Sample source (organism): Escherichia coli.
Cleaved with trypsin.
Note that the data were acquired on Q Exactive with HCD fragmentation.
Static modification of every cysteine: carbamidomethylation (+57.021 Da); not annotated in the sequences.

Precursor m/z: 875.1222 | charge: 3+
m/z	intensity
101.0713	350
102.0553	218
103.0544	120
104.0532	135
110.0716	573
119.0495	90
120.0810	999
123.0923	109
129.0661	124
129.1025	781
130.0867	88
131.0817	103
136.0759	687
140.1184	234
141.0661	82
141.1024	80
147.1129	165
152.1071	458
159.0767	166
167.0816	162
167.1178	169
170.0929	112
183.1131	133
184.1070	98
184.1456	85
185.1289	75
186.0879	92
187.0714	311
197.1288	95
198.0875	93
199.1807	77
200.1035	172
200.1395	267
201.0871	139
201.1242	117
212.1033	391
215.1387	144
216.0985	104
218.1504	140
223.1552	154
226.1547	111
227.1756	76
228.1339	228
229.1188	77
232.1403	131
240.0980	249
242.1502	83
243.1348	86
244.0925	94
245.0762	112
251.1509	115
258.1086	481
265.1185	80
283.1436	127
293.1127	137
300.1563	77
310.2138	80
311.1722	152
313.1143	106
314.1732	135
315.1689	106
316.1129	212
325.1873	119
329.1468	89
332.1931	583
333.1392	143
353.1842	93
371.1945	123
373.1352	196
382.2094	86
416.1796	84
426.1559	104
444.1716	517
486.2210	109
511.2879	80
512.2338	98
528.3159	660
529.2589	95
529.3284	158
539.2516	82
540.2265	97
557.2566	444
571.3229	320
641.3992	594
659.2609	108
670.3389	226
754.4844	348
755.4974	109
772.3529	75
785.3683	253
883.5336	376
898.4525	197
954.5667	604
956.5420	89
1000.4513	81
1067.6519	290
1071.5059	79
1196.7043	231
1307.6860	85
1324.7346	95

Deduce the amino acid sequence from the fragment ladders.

Charge 3+ and m/z 875.1222 put the neutral mass of the precursor at 2622.345 Da.

y series, C-terminal residue first, counted from water plus a proton (19.018):
y1 147.1129: +128.0951 = K
y2 218.1504: +71.0375 = A
y3 332.1931: +114.0427 = N
y ion 528.3159: +196.1228 = possibly P + V (order not shown)
y ion 641.3992: +113.0833 = L/I
y ion 754.4844: +113.0852 = L/I
y ion 883.5336: +129.0492 = E
y ion 954.5667: +71.0331 = A
y ion 1067.6519: +113.0852 = L/I
y ion 1196.7043: +129.0524 = E
Spacing between the final y ion and MH+: 1426.65 = residues not identified by this step

b ladder, read from the N-terminal end, beginning with a proton (1.007):
b ion 187.0714: +186.0641 = possibly W, or A + D, or E + G (order not shown)
b ion 316.1129: +129.0415 = E
b ion 444.1716: +128.0587 = Q
b ion 557.2566: +113.0850 = L/I
b ion 670.3389: +113.0823 = L/I
b ion 785.3683: +115.0294 = D
b ion 898.4525: +113.0842 = L/I

Between the cleavages of b 898.4525 and y 1196.7043, by the precursor mass: 529.20 = residues not identified by this step

So far the sequence reads {186.0641}EQLLDL{529.20}ELAELL{196.1228}NAK, with masses in place of the unread parts. L = Leu or Ile.

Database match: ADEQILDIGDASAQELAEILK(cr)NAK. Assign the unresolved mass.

186.0641 Da is AD, whose residues add up to 186.064.
529.20 Da is GDASAQ, whose residues add up to 529.213.
196.1228 Da is K(cr), whose residues add up to 196.121.
Calculated mass 2622.339 Da; observed 2622.345 Da.

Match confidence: 0.99
Ion assignments: 147.1129 y1; 218.1504 y2; 332.1931 y3; 528.3159 y4; 641.3992 y5; 754.4844 y6; 883.5336 y7; 954.5667 y8; 1067.6519 y9; 1196.7043 y10; 1324.7346 y11; 187.0714 b2; 316.1129 b3; 444.1716 b4; 557.2566 b5; 670.3389 b6; 785.3683 b7; 898.4525 b8; 129.1025 y1-H2O; 130.0867 y1-NH3; 200.1395 y2-H2O; 201.1242 y2-NH3; 315.1689 y3-NH3; 511.2879 y4-NH3; 426.1559 b4-H2O; 539.2516 b5-H2O; 540.2265 b5-NH3; 159.0767 a2; 416.1796 a4; 529.2589 a5; 244.0925 int GDA; 314.1732 int ELA; 329.1468 int AQE; 353.1842 int EQI-H2O; 371.1945 int EQI; 373.1352 int DEQ; 382.2094 int K(cr)NA; 486.2210 int DEQI; 101.0713 imm Q; 102.0553 imm E